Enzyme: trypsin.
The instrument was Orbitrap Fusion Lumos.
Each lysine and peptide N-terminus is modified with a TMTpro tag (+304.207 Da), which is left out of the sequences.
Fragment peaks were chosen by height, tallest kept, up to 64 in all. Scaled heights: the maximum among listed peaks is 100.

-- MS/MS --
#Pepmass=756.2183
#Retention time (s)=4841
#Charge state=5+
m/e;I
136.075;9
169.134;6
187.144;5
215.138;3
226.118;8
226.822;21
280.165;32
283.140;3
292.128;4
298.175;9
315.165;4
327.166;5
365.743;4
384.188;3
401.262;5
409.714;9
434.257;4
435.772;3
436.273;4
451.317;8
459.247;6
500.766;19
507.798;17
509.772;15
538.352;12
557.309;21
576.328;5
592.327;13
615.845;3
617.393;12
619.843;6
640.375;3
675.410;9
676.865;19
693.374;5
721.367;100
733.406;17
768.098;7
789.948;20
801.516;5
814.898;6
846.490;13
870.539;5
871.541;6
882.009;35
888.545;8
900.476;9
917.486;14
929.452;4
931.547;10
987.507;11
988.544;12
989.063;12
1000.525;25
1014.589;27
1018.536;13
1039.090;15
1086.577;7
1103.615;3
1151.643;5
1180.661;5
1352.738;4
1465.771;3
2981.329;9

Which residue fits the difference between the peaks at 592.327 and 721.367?
It works out to 129.040, which fits glutamate (E) (residue mass 129.043).

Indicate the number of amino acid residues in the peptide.
Residues: 30.

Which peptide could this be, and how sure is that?
ESAEPVTIVSTGPQTNVALLLNSHPELHSK
Estimated confidence: almost certain, 99%
Alternative assignments: none in contention

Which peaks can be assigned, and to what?
internal TI-CO (187.144), internal TI (215.138), internal PQ (226.118), internal PVT-H2O (280.165), internal GPQ (283.140), internal PVT (298.175), internal TNV (315.165), internal PQT (327.166), internal TGPQ (384.188), b1 (434.257), y1 (451.317), y6++ (507.798), y2 (538.352), y7++ (576.328), b3 (592.327), y8++ (619.843), y3 (675.410), y9++ (676.865), a4 (693.374), b4 (721.367), y10++ (733.406), y18+++ (768.098), y11++ (789.948), y12++ (846.490), y13++ (882.009), b6 (917.486), y14++ (931.547), b7-H2O (1000.525), y6 (1014.589), b7 (1018.536), y16++ (1039.090), y7 (1151.643)

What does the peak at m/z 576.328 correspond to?
Identity of m/z 576.328: y7++ - the last 7 residues (HPELHSK), charge 2+.

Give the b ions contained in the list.
b1, b3, b4, b6 and b7.